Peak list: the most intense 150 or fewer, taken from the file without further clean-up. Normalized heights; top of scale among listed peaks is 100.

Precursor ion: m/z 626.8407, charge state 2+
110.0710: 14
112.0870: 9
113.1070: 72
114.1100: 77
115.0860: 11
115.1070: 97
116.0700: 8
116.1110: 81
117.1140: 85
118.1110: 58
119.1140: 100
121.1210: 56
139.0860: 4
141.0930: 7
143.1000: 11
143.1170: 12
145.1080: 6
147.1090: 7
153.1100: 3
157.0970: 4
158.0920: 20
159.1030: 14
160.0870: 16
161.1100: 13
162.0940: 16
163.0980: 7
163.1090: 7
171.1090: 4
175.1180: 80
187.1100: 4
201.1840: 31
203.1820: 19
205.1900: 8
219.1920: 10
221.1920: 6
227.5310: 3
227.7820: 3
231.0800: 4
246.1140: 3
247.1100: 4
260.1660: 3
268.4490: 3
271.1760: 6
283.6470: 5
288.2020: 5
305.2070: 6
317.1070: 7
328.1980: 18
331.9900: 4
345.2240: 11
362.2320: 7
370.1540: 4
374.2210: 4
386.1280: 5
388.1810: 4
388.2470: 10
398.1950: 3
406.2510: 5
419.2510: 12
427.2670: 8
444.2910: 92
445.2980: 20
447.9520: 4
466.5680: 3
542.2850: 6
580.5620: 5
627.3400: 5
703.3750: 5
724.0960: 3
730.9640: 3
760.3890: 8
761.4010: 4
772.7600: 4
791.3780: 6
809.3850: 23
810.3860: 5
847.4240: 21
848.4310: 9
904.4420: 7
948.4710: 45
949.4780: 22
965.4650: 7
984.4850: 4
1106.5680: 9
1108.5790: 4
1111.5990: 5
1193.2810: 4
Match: [+304.2054]-TSGGSDVGIR
Match probability: 99%
Chemical formula: C44[13C]7H89N16[15N]O19; Calculated mass: 1251.6726 Da; Explained intensity: 69%; Bond coverage: 7 of 9; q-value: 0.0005; Source protein: Redoxin domain-containing protein (PTTT1_LOCUS50200, A0A8J9TMU1); Observed mass: 1251.667 Da; Stretches of unproven order: G4-D6
Explained peaks:
mz,ion
112.0870,R-NH3 immonium
113.1070,reporter ion
114.1100,reporter ion
115.1070,reporter ion
116.1110,reporter ion
117.1140,reporter ion
118.1110,reporter ion
119.1140,reporter ion
121.1210,reporter ion
157.0970,internal VG
158.0920,y(1)-NH3
175.1180,y(1)
271.1760,y(2)-NH3
288.2020,y(2)
317.1070,internal GGSD
328.1980,y(3)-NH3
345.2240,y(3)
406.2510,b(1)
427.2670,y(4)-NH3
444.2910,y(4)
445.2980,y(4) isotope
542.2850,y(5)-NH3
703.3750,y(7)
760.3890,y(8)
791.3780,b(6)-H2O
809.3850,b(6)
810.3860,b(6) isotope
847.4240,y(9)
848.4310,y(9) isotope
965.4650,b(8)

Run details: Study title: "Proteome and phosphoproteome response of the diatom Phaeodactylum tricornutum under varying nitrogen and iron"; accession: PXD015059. The biological material was derived from Phaeodactylum tricornutum. The sample: material: cells. The peptides come from proteins digested with trypsin. Data were collected on LTQ Orbitrap Velos.